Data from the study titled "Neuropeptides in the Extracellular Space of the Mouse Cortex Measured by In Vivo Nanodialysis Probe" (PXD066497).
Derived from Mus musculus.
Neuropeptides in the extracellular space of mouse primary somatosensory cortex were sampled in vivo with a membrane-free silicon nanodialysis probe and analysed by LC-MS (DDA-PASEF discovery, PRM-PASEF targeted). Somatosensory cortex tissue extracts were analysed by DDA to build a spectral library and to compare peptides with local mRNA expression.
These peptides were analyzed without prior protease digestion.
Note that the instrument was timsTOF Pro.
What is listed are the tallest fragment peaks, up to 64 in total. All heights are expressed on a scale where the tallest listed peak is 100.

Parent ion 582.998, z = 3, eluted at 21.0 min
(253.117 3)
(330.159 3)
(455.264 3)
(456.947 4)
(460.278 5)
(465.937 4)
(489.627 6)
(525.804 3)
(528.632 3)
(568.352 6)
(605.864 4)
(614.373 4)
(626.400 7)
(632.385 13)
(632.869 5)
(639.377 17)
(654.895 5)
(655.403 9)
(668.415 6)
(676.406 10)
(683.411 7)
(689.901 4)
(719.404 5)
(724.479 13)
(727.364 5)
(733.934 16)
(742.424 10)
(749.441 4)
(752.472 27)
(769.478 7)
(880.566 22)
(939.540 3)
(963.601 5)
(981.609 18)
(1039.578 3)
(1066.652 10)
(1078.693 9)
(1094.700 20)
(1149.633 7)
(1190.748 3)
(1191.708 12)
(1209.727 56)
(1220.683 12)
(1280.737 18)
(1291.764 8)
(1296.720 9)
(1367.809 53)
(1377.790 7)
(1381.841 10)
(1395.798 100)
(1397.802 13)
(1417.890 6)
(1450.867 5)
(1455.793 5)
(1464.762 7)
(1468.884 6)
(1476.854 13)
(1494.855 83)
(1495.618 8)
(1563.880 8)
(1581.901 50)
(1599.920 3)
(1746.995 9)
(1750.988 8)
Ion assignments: y2 (253.117), b4 (455.264), b5 (568.352), b12-NH3(2+) (689.901), a7 (724.479), b7 (752.472), b8 (880.566), b9-H2O (963.601), b9 (981.609), b10 (1094.700), b11-H2O (1191.708), b11 (1209.727), a12 (1367.809), b12-H2O (1377.790), b12 (1395.798), b13-H2O (1476.854), b13 (1494.855), b14-H2O (1563.880), b14 (1581.901)
Sequence: [Acetyl]-AGRKLALKTIDWVSF (99%)
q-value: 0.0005
Protein: ATP synthase peripheral stalk subunit d, mitochondrial (Atp5pd, Q9DCX2)
Residues the ladder does not order: A1-K4, A6-L7